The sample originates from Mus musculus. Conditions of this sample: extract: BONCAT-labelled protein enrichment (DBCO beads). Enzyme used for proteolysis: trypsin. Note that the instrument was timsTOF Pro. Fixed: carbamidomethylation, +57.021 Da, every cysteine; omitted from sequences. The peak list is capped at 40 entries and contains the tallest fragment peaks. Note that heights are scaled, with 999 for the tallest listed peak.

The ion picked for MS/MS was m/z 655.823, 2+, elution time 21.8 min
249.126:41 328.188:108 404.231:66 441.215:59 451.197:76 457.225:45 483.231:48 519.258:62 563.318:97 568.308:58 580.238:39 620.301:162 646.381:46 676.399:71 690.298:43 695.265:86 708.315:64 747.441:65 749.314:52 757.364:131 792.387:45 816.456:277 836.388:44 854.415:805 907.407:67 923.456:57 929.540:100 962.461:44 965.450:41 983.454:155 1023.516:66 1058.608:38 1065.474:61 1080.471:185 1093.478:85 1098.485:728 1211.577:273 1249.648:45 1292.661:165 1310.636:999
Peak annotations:
- 404.231: y(3) +WAK
- 519.258: y(4) +D
- 620.301: y(5) +T
- 757.364: y(6) +H
- 854.415: y(7) +P
- 983.454: y(8) +E
- 1098.485: y(9) +D
- 1211.577: y(10) +I
- 328.188: b(3) +VID
- 457.225: b(4) +E
- 792.387: b(7) +PHT
- 907.407: b(8) +D
- 1093.478: b(9) +W
- 965.450: y(8)-H2O
- 483.231: y(8)-H2O++
- 1080.471: y(9)-H2O
- 1310.636: precursor
Leading candidate: VIDEPHTDWAK
Confidence: 0.99
Calculated monoisotopic mass: 1309.6303 Da; Share of listed intensity explained: 70%; Organism: Mus musculus; Measured neutral mass: 1309.631 Da; Termini: one end was not made by the enzyme; Order not fixed by the main ion series: A10-K11